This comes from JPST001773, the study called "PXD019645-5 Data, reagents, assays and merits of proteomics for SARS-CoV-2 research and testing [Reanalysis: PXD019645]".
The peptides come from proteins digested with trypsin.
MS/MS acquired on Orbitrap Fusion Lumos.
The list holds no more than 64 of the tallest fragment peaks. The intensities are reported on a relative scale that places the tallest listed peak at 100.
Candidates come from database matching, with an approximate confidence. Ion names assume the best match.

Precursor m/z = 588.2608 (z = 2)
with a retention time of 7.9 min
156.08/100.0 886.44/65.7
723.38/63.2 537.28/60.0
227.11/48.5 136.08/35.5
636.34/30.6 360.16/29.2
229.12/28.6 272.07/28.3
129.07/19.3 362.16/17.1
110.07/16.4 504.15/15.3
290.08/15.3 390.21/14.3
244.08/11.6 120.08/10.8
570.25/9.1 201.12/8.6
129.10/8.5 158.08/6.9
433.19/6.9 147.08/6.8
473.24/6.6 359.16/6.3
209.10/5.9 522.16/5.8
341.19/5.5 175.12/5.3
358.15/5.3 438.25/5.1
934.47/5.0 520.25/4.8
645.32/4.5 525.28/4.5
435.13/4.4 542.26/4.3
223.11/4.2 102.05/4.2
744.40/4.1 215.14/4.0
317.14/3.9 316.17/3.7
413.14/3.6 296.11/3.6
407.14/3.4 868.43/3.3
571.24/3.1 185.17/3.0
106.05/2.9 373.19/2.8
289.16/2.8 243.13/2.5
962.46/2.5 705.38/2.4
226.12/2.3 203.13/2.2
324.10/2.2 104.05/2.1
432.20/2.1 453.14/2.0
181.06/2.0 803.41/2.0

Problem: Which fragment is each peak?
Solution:
a1+: 102.05
imm F: 120.08
imm Y: 136.08
y1+: 175.12
b2-H2O+: 272.07
y2+: 289.16
b2+: 290.08
internal C(+57.02)Y-CO: 296.11
internal C(+57.02)Y: 324.10
y3-NH3+: 373.19
y3+: 390.21
b3-H2O+: 435.13
b3+: 453.14
y4-NH3+: 520.25
b4-H2O+: 522.16
y4+: 537.28
y5+: 636.34
y6+: 723.38
y7-H2O+: 868.43
y7+: 886.44

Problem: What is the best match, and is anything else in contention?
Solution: EC(+57.02)YSVFTNR
Estimated confidence: 99%

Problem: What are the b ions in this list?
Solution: b2 and b3.